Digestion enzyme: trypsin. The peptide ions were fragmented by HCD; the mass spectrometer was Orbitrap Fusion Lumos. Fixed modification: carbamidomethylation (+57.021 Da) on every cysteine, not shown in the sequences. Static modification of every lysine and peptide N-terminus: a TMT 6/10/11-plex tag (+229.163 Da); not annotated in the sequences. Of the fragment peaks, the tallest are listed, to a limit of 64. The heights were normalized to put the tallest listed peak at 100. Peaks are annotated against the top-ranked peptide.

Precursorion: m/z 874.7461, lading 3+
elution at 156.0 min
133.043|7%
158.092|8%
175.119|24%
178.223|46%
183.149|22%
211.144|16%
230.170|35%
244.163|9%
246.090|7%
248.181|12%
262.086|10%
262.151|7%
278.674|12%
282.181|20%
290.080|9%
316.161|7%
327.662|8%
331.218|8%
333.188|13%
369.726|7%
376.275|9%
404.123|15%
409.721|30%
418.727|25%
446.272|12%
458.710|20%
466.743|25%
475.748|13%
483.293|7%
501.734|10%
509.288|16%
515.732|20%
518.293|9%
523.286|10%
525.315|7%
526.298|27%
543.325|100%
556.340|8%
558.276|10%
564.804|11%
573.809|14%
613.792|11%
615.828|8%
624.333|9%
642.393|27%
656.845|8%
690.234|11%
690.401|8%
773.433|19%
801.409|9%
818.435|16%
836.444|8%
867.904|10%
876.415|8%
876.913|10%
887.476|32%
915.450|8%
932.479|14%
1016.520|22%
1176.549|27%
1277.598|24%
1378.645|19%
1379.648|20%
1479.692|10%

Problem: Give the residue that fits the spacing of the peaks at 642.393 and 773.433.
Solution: The residue mass of methionine (M) is 131.040, which matches the gap of 131.040.

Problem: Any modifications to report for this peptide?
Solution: Affirmative: phosphorylation on S3.

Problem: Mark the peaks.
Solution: 543.325 = y5, 230.170 = tag ion, 887.476 = y8, 409.721 = b5-H3PO4(2+), 526.298 = y5-NH3, 1176.549 = y10, 642.393 = y6, 466.743 = b6-H3PO4(2+), 175.119 = y1, 1277.598 = y11, 183.149 = int(PL-CO), 1016.520 = y9, 515.732 = b6(2+), 458.710 = b5(2+), 282.181 = int(PLA), 1379.648 = y12+i, 1378.645 = y12, 773.433 = y7, 818.435 = b5-H3PO4, 211.144 = int(PL), 404.123 = int(CEN), 932.479 = b6-H3PO4, 573.809 = b8-H3PO4(2+), 333.188 = y3, 446.272 = y4, 278.674 = b3-H3PO4(2+), 613.792 = b8-H2O(2+), 1479.692 = y13, 262.086 = int(TC), 523.286 = b7-H3PO4(2+), 876.913 = b13-H3PO4(2+)+i, 244.163 = b2(2+), 290.080 = int(CE), 624.333 = b9-H3PO4(2+), 327.662 = b3(2+), 556.340 = b3-H3PO4, 876.415 = b13-H3PO4(2+), 331.218 = b1, 158.092 = y1-NH3, 262.151 = y2, 525.315 = y5-H2O, 133.043 = imm C(cam), 316.161 = y3-NH3, 246.090 = int(NM)

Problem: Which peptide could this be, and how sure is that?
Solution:
1. TRS(+79.97)FDNLTTTCENMVPLASR | near certain, 98%

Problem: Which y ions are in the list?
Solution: y1, y2, y3, y4, y5, y6, y7, y8, y9, y10, y11, y12 and y13.

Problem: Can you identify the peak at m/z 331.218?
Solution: m/z 331.218 is b1: the first residue (T), charge 1+.

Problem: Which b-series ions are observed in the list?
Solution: b1, b2, b3, b5 and b6.

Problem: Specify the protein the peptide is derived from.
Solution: Phosphatidylinositol-3,5-bisphosphate 3-phosphatase MTMR3 (Mtmr3, Q8K296), residues 611 to 630.